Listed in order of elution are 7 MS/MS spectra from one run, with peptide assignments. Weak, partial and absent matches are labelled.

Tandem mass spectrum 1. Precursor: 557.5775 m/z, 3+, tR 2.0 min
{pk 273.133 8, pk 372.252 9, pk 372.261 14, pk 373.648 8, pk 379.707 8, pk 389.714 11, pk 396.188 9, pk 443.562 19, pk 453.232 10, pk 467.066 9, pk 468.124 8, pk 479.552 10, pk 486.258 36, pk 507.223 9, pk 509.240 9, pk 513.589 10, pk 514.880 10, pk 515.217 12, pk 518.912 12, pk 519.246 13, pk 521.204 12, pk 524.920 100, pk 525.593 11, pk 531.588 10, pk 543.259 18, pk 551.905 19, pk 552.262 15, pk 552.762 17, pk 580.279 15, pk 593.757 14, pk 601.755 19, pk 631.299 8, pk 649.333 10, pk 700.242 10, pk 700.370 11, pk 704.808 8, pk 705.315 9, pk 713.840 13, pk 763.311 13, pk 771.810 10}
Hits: no confident match

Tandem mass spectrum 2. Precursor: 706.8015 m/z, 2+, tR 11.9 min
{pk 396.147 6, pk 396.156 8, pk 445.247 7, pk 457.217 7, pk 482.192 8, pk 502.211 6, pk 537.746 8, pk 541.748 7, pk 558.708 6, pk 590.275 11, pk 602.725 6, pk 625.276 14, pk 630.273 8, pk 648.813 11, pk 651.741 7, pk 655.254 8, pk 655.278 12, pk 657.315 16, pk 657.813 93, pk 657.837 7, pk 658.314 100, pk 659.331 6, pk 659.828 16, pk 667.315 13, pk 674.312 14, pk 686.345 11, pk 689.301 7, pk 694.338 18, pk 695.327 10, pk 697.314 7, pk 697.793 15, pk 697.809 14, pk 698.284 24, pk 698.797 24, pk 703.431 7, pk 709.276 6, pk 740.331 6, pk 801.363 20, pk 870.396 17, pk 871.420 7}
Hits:
- RESEALDS(ph)PNSK (0.65)
- other (0.35)
Peak labels:
445.247 y(4)
686.345 b(6)
801.363 b(7)
870.396 b(8)-H3PO4
657.813 prec-H3PO4^2
697.809 prec-H2O^2
698.284 prec-NH3^2
658.314 prec-H3PO4^2+i

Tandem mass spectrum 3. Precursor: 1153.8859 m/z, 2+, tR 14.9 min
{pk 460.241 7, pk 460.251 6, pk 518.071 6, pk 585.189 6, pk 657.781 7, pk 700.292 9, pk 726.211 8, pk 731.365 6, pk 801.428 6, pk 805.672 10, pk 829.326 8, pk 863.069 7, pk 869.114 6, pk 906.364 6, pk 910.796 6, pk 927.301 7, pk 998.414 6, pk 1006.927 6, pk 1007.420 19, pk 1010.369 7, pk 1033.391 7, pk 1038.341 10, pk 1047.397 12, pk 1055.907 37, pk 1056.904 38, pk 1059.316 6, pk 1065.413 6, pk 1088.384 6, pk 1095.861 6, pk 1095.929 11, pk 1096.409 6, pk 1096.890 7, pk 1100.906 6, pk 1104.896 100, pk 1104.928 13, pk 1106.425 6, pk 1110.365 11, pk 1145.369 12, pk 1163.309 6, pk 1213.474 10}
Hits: unassigned

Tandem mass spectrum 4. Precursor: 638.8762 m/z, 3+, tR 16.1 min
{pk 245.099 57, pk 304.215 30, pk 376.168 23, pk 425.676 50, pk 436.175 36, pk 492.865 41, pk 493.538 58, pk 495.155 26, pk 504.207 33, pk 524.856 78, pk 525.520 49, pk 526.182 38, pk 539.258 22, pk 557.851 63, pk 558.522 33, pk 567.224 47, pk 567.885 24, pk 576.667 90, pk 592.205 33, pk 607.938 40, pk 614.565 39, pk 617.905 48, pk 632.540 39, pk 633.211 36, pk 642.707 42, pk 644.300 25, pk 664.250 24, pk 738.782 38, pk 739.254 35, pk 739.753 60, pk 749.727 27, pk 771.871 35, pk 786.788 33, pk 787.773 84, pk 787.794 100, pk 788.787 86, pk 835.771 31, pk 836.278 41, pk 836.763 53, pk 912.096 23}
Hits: unidentified

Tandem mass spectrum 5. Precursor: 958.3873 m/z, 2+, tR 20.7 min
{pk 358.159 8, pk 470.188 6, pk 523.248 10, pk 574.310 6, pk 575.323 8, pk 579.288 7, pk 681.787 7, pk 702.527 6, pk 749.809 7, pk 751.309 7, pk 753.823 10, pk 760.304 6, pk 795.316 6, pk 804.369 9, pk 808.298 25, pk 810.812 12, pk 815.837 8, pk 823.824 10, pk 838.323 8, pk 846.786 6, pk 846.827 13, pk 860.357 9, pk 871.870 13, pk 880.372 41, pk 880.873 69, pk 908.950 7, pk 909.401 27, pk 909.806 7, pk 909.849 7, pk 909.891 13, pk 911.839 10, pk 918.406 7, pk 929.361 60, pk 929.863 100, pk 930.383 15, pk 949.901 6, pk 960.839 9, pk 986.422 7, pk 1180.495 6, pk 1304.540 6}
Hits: unidentified

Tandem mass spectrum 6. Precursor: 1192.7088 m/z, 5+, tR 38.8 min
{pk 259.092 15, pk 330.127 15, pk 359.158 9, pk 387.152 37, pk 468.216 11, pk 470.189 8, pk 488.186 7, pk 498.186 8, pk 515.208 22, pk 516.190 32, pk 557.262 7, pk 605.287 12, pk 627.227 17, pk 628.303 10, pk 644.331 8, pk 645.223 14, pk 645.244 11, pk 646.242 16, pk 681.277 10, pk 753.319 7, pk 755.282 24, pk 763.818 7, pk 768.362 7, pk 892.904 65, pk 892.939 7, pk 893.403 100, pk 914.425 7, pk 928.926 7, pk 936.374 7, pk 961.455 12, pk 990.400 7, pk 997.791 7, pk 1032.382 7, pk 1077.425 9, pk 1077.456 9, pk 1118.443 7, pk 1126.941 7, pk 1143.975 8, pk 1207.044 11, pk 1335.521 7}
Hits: no peptide assigned

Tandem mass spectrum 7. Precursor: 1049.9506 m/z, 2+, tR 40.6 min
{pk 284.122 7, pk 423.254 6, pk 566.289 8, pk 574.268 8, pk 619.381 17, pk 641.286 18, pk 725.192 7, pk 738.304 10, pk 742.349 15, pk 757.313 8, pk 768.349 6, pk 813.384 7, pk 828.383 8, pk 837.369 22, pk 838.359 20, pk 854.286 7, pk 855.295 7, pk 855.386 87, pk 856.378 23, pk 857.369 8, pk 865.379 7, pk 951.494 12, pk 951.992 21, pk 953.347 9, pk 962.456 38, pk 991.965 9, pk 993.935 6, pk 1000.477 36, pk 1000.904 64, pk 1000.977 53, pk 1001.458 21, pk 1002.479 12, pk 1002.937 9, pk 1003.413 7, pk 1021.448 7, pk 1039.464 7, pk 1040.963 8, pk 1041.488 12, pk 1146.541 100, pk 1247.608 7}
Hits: unassigned

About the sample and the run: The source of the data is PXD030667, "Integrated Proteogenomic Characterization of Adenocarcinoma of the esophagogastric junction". The material is from Homo sapiens. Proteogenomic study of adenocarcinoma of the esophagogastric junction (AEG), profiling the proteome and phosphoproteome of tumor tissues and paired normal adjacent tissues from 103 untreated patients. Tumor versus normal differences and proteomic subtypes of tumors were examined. Digestion protease: trypsin. Source instrument: autoflex.